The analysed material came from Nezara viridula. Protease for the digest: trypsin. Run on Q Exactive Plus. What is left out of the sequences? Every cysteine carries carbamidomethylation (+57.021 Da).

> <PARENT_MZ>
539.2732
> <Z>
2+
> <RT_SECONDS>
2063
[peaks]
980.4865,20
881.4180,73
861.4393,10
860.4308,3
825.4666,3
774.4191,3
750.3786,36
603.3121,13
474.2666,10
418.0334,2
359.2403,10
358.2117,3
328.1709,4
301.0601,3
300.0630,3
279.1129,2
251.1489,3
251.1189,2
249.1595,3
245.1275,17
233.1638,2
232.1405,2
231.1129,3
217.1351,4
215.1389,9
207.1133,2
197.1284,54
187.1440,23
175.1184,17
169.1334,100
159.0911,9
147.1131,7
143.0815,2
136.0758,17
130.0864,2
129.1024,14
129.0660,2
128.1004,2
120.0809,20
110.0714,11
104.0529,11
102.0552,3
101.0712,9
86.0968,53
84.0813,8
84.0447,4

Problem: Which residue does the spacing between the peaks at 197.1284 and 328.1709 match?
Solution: Gap 131.0425: methionine (M), residue mass 131.0405.

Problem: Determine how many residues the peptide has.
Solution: 9 amino acid residues.

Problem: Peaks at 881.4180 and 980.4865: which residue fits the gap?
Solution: The observed gap, 99.0685, agrees with the residue mass of valine (V), 99.0684.

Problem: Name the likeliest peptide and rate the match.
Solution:
#1 PVMFEDIAR (99%)

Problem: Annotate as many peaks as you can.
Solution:
ion	m/z
a2	169.1334
y7	881.4180
b2	197.1284
L/I immonium	86.0968
y6	750.3786
F immonium	120.0809
y8	980.4865
y1	175.1184
y5	603.3121
M immonium	104.0529
y4	474.2666
y3	359.2403
b3	328.1709
E-H2O immonium	84.0447
E immonium	102.0552

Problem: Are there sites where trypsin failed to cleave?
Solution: Zero.

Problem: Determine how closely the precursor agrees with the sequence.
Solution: Theoretical m/z 539.2735; mass error -0.6 ppm.

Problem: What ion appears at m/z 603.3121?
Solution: The peak at m/z 603.3121 belongs to y5, i.e. the last 5 residues (EDIAR), charge 1+.